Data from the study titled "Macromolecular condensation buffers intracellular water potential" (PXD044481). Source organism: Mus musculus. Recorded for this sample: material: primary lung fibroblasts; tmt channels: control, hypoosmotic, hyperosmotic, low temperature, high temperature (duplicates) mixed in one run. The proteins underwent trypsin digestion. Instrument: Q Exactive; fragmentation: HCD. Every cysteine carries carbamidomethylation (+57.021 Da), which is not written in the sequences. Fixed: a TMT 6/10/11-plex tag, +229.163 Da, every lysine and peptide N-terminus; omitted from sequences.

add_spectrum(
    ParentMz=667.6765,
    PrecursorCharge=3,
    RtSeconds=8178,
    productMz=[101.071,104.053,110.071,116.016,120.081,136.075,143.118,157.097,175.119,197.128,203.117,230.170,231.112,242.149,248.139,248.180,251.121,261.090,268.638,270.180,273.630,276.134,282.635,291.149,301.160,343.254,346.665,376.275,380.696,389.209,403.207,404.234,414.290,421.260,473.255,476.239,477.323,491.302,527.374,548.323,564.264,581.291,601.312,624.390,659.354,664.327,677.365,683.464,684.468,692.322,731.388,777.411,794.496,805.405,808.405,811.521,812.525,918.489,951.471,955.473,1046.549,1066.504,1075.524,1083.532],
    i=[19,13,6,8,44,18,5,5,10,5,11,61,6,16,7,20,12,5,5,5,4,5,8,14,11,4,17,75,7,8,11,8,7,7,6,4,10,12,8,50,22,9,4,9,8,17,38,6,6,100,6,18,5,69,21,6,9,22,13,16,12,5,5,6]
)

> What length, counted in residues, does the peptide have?
It contains 13 residues.

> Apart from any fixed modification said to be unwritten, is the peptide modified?
No.

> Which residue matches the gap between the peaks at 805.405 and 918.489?
The interval measures 113.084 and matches leucine or isoleucine (L/I), residue mass 113.084.

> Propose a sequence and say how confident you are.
{"SSCQIIQFMEGDK": "99%"}

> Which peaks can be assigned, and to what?
Q immonium = 101.07 | M immonium = 104.05 | F immonium = 120.08 | intact tag = 230.17 | internal QI = 242.15 | internal QF-CO = 248.14 | internal ME = 261.09 | internal QF = 276.13 | y1 = 376.28 | b2 = 404.23 | y2 = 491.30 | y3 = 548.32 | b3 = 564.26 | y4-H2O = 659.35 | a4 = 664.33 | y4 = 677.37 | b4 = 692.32 | a5 = 777.41 | b5 = 805.41 | y5 = 808.41 | b6 = 918.49 | y6 = 955.47 | b7 = 1046.55 | y7-NH3 = 1066.50 | y7 = 1083.53